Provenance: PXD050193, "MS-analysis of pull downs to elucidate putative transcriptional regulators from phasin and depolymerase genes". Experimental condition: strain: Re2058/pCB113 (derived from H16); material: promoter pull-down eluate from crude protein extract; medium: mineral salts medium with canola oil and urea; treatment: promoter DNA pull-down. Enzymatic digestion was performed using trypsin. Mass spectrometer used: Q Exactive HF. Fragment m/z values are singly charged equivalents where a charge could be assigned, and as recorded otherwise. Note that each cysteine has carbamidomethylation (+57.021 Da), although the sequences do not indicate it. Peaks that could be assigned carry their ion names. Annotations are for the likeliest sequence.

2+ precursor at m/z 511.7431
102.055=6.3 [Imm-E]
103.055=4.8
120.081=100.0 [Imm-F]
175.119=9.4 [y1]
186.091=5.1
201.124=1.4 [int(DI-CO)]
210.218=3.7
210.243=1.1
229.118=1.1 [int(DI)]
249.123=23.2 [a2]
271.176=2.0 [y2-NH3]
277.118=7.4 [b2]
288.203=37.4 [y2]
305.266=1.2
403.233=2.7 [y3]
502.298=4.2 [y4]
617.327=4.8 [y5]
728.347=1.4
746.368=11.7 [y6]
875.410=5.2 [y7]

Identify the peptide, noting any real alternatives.
FEEDVDIR, 99%

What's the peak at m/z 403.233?
At m/z 403.233 the ion is y3, which denotes the last 3 residues (DIR), charge 1+.

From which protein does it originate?
Transcription termination/antitermination protein NusA (nusA, Q0K9B8), residues 39 to 46.

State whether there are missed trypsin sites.
No site was missed.